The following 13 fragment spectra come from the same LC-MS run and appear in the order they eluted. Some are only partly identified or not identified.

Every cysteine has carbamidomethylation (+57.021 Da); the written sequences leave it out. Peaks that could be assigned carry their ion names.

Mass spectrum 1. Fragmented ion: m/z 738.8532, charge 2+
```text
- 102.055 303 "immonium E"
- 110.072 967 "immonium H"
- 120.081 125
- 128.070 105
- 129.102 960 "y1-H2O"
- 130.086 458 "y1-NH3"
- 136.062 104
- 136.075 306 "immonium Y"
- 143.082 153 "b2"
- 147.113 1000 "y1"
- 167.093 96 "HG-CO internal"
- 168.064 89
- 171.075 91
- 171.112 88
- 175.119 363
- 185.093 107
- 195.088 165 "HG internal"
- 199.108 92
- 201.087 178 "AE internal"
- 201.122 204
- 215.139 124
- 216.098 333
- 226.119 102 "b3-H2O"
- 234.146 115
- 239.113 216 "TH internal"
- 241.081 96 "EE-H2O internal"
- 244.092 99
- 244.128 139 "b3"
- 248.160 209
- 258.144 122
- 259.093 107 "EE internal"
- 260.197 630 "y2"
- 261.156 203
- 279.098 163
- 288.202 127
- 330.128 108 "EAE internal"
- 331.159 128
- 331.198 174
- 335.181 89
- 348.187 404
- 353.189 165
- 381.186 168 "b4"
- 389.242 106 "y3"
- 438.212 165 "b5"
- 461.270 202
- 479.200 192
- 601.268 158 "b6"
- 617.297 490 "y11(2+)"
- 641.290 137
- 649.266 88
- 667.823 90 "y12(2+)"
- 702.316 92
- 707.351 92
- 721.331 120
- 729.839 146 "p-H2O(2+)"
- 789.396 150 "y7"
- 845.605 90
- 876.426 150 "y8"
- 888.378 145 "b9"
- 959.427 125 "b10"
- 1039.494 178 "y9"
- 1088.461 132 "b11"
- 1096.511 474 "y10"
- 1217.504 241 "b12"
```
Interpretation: AATHGYSAEAEELK
Probability: 0.99
Explained intensity: 65%
Cleavages seen: 11 of 13
Source protein: Coatomer subunit alpha (copa-1, Q9N4H7)
Organism: Caenorhabditis elegans

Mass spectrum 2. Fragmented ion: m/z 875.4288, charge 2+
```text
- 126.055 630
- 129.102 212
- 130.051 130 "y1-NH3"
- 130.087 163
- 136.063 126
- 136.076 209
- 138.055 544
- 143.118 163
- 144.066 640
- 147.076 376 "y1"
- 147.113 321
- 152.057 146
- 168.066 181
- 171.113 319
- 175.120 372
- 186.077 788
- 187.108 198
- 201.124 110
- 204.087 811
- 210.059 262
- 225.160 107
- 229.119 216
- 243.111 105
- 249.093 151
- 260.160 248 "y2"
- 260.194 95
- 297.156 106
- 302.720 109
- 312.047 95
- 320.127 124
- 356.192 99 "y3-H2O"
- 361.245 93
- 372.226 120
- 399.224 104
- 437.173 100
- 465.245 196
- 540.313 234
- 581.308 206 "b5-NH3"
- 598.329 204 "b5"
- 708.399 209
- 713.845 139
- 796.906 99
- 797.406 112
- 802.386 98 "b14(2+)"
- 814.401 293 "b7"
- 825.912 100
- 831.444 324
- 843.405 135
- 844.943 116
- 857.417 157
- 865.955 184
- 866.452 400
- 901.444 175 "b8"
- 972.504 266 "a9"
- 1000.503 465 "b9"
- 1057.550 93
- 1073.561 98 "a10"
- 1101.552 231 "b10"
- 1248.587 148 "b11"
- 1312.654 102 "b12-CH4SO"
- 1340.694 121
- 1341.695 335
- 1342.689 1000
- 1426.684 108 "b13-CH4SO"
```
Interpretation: RQLAESESVTM(ox)QNLQ
Probability: 0.99
Explained intensity: 22%
Cleavages seen: 8 of 14
Source protein: Paramyosin (unc-15, P10567)
Organism: Caenorhabditis elegans

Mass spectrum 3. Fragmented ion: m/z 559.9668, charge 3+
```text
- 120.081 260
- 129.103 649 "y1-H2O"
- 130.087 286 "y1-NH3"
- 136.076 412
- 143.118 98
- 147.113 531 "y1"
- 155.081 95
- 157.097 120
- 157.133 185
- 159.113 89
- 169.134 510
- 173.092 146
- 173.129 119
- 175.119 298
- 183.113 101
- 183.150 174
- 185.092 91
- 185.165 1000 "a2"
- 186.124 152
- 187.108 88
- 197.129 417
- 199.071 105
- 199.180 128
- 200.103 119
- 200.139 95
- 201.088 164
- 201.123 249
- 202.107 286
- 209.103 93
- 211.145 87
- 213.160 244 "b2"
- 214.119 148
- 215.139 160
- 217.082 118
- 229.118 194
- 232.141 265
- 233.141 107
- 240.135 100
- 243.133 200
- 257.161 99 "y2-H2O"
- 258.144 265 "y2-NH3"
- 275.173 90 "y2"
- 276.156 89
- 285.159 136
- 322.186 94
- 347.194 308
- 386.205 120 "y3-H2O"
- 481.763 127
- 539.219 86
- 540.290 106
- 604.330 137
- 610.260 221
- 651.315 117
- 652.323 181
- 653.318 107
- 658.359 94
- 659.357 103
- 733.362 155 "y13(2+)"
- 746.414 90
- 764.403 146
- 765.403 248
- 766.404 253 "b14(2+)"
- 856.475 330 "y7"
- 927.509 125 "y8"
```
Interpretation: LVTN(deam)GQHAPLLEEQK
Probability: 0.70
Next best: none of these (confidence 0.30)

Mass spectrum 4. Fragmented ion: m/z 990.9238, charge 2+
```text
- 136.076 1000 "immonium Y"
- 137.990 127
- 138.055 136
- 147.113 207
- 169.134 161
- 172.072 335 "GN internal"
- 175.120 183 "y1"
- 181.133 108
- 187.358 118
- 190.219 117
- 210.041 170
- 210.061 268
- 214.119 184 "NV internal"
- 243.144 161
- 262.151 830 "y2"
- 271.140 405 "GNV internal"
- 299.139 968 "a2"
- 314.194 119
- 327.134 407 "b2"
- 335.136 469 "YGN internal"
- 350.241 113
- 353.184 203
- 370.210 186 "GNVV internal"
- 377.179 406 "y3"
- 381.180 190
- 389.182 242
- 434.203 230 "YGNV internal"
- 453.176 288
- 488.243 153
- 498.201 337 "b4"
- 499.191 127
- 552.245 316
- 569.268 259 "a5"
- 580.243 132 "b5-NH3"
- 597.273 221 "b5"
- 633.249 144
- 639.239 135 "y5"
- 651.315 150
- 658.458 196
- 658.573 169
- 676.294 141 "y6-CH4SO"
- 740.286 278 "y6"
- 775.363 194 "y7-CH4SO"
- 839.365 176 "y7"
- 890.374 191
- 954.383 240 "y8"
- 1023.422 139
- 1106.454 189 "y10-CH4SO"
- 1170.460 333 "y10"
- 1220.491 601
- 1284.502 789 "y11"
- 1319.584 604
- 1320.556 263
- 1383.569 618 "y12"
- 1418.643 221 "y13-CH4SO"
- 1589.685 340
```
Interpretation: YYGNVVNSEDVTM(ox)DDSR as its M+1 isotope
Probability: 0.99
Explained intensity: 62%
Cleavages seen: 12 of 16
Source protein: Kinesin-like protein klp-19 (klp-19, O45935)
Organism: Caenorhabditis elegans

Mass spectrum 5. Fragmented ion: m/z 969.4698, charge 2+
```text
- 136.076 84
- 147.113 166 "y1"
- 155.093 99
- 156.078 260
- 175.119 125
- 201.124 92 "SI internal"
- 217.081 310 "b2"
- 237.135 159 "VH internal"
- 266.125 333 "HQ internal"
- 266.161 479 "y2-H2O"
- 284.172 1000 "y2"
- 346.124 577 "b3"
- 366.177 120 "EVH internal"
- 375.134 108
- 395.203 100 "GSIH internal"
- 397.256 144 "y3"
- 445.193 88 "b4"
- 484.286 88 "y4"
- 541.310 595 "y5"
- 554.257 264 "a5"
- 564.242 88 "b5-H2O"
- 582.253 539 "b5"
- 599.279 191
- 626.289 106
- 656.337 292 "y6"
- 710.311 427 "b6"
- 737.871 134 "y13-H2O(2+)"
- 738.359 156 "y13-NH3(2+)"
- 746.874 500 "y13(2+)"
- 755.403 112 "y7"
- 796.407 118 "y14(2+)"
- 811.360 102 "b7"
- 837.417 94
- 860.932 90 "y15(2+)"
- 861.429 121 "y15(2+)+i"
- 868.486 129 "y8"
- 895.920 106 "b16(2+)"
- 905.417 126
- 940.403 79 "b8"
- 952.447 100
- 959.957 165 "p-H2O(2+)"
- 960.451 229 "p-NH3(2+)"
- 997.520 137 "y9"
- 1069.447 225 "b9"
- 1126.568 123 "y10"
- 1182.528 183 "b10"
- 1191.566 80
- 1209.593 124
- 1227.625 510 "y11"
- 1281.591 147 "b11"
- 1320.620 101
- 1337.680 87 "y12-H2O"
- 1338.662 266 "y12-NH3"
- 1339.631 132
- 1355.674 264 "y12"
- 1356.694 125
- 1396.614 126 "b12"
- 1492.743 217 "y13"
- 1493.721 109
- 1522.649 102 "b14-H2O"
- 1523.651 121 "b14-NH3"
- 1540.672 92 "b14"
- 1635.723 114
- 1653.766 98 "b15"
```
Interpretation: TDEVHQTEELVDGSIHK as its M+1 isotope
Probability: 0.99
Explained intensity: 84%
Cleavages seen: 15 of 16
Source protein: Serpentine Receptor, class R (srr-4, O44618)
Organism: Caenorhabditis elegans

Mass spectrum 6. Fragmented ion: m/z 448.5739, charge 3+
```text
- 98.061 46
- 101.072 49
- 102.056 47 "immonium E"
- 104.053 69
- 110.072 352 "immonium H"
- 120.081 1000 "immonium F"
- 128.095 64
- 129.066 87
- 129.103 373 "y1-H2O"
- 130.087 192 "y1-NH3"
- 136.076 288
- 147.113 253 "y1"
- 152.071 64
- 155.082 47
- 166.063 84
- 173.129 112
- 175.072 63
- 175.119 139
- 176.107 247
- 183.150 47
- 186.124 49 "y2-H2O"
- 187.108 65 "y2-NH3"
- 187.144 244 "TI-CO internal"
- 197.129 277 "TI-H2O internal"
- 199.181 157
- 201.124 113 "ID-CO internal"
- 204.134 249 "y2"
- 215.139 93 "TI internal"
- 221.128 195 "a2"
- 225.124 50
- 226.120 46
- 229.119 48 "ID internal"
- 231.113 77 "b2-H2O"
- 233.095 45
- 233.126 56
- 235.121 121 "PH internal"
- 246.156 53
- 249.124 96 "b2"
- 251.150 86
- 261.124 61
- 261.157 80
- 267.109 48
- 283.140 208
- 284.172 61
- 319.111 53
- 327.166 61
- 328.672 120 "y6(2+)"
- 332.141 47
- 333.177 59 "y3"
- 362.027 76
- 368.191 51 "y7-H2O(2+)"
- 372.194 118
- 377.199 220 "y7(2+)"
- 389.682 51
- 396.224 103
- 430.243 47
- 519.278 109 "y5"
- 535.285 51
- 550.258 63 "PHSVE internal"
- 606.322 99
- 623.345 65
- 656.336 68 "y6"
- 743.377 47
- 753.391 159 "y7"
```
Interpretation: FTIIDPHSVEGK as its M+1 isotope
Probability: 0.99
Explained intensity: 60%
Cleavages seen: 7 of 11

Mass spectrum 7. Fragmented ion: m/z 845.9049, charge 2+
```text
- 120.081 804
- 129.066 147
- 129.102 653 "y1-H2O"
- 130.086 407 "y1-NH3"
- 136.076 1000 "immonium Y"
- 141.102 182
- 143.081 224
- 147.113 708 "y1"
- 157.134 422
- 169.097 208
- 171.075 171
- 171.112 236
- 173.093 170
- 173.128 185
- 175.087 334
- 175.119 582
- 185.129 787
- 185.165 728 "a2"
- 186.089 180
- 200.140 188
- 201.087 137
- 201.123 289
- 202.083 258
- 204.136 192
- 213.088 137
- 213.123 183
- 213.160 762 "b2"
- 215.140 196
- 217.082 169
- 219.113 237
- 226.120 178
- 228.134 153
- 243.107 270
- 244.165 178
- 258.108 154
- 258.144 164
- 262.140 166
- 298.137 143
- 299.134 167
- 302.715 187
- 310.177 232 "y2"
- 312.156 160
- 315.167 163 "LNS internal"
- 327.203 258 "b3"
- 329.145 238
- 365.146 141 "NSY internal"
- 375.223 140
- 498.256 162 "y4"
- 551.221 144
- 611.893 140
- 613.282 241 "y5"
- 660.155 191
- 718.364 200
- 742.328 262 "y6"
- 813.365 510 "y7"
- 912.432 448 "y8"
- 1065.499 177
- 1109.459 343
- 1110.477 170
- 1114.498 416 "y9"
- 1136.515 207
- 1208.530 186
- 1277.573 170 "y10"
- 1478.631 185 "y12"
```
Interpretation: VLNSYW(ox)VAEDSTYK
Probability: 0.90
Explained intensity: 41%
Cleavages seen: 11 of 13
Source protein: Large ribosomal subunit protein eL15 (rpl-15, P91374)
Organism: Caenorhabditis elegans

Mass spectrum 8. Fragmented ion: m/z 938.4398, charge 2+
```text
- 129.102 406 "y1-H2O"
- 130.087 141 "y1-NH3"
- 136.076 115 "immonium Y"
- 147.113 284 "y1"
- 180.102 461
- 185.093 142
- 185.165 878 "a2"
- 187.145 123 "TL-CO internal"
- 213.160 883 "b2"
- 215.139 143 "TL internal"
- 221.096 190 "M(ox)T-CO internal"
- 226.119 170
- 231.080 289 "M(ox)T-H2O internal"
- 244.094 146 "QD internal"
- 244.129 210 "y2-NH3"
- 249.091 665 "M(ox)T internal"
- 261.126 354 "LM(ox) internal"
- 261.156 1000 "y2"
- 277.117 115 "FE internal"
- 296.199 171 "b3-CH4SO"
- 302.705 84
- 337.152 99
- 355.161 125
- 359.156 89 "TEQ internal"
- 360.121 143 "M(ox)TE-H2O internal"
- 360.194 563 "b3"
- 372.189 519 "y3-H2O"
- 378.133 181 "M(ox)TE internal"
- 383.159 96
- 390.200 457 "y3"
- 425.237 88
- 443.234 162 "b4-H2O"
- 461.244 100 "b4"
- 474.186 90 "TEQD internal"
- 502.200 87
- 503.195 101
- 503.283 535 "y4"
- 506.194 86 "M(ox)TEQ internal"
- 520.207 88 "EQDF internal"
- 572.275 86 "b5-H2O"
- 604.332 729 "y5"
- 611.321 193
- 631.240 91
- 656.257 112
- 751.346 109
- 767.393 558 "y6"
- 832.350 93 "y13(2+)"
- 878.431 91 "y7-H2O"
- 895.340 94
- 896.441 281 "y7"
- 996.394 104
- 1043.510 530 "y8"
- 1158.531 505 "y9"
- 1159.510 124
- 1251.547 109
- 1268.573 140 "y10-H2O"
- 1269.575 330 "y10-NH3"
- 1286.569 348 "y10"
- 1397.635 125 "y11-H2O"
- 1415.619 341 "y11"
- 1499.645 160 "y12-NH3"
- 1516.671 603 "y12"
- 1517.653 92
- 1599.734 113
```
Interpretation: VLM(ox)TEQDFEYTLENK
Probability: 0.99
Explained intensity: 84%
Cleavages seen: 13 of 14
Source protein: Vitellogenin-5 (vit-5, P06125)
Organism: Caenorhabditis elegans

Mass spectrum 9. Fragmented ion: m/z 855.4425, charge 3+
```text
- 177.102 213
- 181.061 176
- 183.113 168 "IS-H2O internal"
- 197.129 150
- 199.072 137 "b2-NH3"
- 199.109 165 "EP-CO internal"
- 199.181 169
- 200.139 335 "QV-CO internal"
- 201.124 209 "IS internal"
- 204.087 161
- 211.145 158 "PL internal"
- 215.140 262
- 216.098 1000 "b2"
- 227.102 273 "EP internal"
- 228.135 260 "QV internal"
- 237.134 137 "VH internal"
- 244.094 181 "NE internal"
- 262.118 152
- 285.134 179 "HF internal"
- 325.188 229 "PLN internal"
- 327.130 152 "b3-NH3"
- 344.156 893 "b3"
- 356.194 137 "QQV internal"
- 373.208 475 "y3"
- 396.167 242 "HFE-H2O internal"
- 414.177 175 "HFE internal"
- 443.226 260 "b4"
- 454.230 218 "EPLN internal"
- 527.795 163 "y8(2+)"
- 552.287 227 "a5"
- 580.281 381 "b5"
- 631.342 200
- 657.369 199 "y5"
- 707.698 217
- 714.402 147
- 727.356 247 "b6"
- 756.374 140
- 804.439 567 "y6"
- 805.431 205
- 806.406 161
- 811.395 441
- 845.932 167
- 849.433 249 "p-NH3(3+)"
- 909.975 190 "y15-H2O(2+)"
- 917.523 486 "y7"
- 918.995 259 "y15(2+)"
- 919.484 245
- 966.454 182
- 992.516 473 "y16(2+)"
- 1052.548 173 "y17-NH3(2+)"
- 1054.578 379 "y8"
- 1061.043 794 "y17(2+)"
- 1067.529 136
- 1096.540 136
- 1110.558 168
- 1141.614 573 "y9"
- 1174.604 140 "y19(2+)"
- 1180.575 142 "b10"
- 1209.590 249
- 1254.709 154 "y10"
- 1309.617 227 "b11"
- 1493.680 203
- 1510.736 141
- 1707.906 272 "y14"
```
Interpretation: SQQVHFEPLNEISHIFRQPEK as its M+1 isotope
Probability: 0.99
Explained intensity: 74%
Cleavages seen: 14 of 20
Source protein: Dolichyl-diphosphooligosaccharide--protein glycosyltransferase subunit 2 (ostd-1, P91390)
Organism: Caenorhabditis elegans

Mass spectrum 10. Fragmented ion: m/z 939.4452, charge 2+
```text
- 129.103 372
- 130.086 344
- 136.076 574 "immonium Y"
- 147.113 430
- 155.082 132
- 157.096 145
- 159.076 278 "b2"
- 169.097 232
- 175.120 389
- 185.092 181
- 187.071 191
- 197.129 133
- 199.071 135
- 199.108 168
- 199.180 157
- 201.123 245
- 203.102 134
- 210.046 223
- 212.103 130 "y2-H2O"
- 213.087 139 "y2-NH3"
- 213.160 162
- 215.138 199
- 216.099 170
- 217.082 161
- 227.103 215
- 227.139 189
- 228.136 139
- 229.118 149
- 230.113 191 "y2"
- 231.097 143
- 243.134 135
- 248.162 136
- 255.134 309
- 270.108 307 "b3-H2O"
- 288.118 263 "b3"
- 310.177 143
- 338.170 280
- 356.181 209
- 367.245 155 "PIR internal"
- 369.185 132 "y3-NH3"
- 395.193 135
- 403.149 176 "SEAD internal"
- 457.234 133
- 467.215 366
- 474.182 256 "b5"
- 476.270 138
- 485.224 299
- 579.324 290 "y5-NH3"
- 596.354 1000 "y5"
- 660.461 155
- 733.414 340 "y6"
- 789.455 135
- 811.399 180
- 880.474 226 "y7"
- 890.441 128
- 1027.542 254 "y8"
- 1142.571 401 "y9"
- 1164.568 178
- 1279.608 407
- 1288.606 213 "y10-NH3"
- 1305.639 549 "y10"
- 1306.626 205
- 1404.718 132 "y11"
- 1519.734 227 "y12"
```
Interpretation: ASEADVYDFFHPIRPN
Probability: 0.99
Explained intensity: 41%
Cleavages seen: 11 of 15
Source protein: RRM domain-containing protein (hrpf-1, Q9BIB7)
Organism: Caenorhabditis elegans

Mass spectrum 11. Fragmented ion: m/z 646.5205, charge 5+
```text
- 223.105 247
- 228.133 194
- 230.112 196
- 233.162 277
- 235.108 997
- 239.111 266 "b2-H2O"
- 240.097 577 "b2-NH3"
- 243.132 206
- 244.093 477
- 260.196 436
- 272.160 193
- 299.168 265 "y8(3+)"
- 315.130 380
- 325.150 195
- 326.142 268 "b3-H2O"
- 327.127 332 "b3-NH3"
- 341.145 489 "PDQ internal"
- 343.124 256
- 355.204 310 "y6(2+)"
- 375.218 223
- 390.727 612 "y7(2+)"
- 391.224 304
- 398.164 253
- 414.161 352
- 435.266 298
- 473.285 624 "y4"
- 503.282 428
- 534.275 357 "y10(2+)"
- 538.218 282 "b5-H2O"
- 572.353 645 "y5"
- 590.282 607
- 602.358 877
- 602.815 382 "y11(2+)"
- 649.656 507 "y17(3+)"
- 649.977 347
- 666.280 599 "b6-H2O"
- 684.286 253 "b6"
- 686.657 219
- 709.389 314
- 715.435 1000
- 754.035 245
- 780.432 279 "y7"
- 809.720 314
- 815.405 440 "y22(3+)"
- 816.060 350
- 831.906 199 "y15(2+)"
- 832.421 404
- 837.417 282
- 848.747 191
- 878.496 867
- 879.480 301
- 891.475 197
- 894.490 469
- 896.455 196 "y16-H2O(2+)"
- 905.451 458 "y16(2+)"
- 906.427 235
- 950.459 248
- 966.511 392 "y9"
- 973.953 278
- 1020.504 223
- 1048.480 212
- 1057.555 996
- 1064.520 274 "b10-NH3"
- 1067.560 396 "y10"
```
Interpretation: QQSPDQVGQLAQHFSELEHTADAHVNIAR as its M+2 isotope
Probability: 0.90
Explained intensity: 38%
Cleavages seen: 13 of 28
Source protein: Chromodomain-helicase-DNA-binding protein 3 homolog (chd-3, Q22516)
Organism: Caenorhabditis elegans

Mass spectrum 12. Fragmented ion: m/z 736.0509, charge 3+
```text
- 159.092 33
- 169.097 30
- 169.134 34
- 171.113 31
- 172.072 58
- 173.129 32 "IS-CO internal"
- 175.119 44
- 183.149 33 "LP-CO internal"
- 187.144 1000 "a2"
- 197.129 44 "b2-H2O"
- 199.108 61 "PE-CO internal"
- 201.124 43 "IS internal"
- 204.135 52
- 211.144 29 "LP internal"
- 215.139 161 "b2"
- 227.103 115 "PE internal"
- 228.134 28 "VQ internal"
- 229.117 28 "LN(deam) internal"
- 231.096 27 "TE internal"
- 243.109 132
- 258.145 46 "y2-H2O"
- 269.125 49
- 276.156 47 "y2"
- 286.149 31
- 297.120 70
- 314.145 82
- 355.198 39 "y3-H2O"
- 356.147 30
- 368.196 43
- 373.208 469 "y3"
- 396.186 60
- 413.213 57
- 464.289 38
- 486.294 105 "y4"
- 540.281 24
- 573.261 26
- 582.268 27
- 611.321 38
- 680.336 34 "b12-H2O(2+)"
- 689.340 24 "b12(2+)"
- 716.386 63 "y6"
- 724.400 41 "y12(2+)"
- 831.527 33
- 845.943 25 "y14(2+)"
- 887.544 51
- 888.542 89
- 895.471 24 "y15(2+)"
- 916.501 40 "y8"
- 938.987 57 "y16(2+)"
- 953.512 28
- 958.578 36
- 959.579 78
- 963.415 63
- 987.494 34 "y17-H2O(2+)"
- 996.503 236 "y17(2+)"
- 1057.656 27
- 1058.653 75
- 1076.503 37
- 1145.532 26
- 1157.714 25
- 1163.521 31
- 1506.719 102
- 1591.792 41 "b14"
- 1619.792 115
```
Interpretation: TLN(deam)SVQDRFDISITELPEK
Probability: 0.99
Explained intensity: 62%
Cleavages seen: 12 of 18
Source protein: Spliceosome RNA helicase DDX39B homolog (hel-1, Q18212)
Organism: Caenorhabditis elegans

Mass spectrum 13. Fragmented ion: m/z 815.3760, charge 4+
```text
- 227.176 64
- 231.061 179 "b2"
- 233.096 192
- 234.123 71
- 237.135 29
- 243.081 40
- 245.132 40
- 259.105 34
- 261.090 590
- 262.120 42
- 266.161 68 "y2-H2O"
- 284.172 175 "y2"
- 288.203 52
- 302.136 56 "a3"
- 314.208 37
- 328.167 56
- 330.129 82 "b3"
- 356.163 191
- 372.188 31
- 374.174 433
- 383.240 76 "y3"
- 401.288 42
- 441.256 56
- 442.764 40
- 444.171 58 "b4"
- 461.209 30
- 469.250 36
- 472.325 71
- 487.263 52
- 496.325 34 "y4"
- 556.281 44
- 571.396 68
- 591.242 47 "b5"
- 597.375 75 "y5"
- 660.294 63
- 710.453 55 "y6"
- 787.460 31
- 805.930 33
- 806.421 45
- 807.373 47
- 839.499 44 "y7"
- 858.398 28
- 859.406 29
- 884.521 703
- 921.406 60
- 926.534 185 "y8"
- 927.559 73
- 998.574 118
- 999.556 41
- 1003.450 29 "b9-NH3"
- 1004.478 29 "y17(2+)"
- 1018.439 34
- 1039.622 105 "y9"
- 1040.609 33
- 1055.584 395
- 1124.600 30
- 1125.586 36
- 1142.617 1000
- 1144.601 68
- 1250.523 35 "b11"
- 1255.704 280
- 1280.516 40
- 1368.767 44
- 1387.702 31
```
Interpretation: DDVNFSVSRDDPTCFDNSM(ox)LSELTLVHK as its M+1 isotope
Probability: 0.90
Next best: DDVNFSVSRDDP(ox)TCFDNSMLSELTLVHK as its M+1 isotope (confidence 0.10)
The doubt is over which residue is modified.
Explained intensity: 19%
Cleavages seen: 13 of 27
Source protein: adenosine deaminase (adah-1, H2KYI5)
Organism: Caenorhabditis elegans

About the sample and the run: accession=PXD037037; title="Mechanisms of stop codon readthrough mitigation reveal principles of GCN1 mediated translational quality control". Species in the dataset: Caenorhabditis elegans and Homo sapiens. Digestion protease: trypsin. Acquisition details: instrument Q Exactive HF, fragmentation HCD.